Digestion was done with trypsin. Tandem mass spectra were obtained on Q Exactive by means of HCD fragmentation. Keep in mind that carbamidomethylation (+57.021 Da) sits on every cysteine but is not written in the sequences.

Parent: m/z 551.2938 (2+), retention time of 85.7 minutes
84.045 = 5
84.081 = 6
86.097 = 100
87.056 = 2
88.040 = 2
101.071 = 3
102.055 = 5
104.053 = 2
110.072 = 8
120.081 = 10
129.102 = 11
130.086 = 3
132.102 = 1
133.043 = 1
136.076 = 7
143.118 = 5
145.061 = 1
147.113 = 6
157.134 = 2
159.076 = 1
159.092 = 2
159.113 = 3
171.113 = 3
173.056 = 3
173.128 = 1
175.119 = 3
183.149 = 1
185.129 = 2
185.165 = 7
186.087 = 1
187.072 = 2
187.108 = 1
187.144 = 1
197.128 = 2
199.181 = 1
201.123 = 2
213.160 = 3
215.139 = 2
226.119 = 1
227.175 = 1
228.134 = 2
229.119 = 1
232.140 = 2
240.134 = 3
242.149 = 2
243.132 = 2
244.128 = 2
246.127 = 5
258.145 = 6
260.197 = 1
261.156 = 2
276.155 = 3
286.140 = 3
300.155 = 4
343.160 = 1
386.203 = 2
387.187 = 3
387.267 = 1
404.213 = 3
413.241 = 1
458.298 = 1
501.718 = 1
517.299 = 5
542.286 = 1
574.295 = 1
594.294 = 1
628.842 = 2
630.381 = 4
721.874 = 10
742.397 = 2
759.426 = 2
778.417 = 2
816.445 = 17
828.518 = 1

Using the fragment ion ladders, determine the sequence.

With m/z 551.2938 and charge 2+, the precursor has a neutral mass of 1100.573 Da.

For the y series, read from the C-terminus and start from water plus a proton (19.018):
y1 147.113: +128.095 = K
y2 276.155: +129.042 = E
y3 404.213: +128.058 = Q
y4 517.299: +113.086 = L/I
y5 630.381: +113.082 = L/I
y6 759.426: +129.045 = E
y7 816.445: +57.019 = G
From the final y ion to the full peptide (MH+): 285.14 = a gap that could be E + R, or V + W

With a proton (1.007) as the starting point, the b ladder from the N-terminus reads:
b2 173.056: +172.049 = a gap that could be D + G
b3 286.140: +113.084 = L/I
b4 343.160: +57.020 = G

Sequence with mass gaps: [gap 172.049]LGELLQEK. L = Leu or Ile.

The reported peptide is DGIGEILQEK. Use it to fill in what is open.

172.049: DG, 172.048 by calculation
Its calculated mass is 1100.571 Da, and the precursor gives 1100.573.

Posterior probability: 99%
Marked peaks: 84.045 immonium E-H2O | 84.081 immonium K-NH3 | 86.097 immonium L/I | 88.040 a1 | 101.071 immonium Q | 102.055 immonium E | 129.102 y1-H2O | 130.086 y1-NH3 | 143.118 int GI-CO | 145.061 a2 | 147.113 y1 | 159.076 int GE-CO | 171.113 int GI | 173.056 b2 | 187.072 int GE | 199.181 int IL-CO | 215.139 int EI-CO | 227.175 int IL | 228.134 int GIG | 242.149 int LQ | 243.132 int EI | 258.145 a3 | 276.155 y2 | 286.140 b3 | 300.155 int IGE | 343.160 b4 | 386.203 y3-H2O | 387.187 y3-NH3 | 404.213 y3 | 413.241 int IGEI | 517.299 y4 | 542.286 precursor-H2O²⁺ | 630.381 y5 | 742.397 y6-NH3 | 759.426 y6 | 816.445 y7